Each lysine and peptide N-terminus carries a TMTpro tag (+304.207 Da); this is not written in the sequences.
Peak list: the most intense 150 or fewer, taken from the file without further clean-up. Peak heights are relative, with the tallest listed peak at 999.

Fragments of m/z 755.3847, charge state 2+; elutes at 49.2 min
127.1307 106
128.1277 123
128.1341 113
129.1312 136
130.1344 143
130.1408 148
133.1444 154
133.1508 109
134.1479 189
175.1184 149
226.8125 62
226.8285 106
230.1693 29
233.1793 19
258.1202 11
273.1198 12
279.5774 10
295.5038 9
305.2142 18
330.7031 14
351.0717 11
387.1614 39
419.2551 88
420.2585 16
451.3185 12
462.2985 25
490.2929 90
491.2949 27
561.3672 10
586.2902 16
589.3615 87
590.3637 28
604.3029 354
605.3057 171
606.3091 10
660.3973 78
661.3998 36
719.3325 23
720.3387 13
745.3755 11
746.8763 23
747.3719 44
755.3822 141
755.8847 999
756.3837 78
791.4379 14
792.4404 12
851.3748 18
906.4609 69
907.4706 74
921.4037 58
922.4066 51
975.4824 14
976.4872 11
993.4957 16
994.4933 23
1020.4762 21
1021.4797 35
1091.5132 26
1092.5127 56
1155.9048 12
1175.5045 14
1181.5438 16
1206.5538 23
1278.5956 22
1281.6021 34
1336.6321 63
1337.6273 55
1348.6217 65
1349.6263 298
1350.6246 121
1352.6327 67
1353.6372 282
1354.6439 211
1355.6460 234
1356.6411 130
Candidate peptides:
#1 NAVAMDSLNDR	near certain, 99%
Modified residues: only the fixed ones; Error: -1.9 ppm; Intensity explained: 49%; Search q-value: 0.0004; Observed mass: 1508.755 Da
Peak annotations:
m/z 127.1307: reporter ion
m/z 128.1277: reporter ion
m/z 128.1341: reporter ion
m/z 129.1312: reporter ion
m/z 130.1344: reporter ion
m/z 130.1408: reporter ion
m/z 133.1444: reporter ion
m/z 133.1508: reporter ion
m/z 134.1479: reporter ion
m/z 175.1184: y1
m/z 273.1198: y2-NH3
m/z 305.2142: tag ion
m/z 387.1614: y3-NH3
m/z 419.2551: b1
m/z 420.2585: b1 13C
m/z 462.2985: a2
m/z 490.2929: b2
m/z 491.2949: b2 13C
m/z 561.3672: a3
m/z 586.2902: y5-H2O
m/z 589.3615: b3
m/z 590.3637: b3 13C
m/z 604.3029: y5
m/z 605.3057: y5 13C
m/z 606.3091: y5 13C2
m/z 660.3973: b4
m/z 661.3998: b4 13C
m/z 719.3325: y6
m/z 720.3387: y6 13C
m/z 746.8763: parent-NH3++
m/z 755.3822: parent++
m/z 791.4379: b5
m/z 792.4404: b5 13C
m/z 906.4609: b6
m/z 907.4706: b6 13C
m/z 921.4037: y8
m/z 922.4066: y8 13C
m/z 975.4824: b7-H2O
m/z 976.4872: b7-H2O 13C
m/z 993.4957: b7
m/z 1020.4762: y9
m/z 1091.5132: y10

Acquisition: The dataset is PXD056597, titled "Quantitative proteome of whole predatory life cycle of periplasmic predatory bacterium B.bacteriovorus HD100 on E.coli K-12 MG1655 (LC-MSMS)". Species: Bdellovibrio bacteriovorus HD100. Peptides were generated by digestion with trypsin. The data come from Orbitrap Fusion Lumos.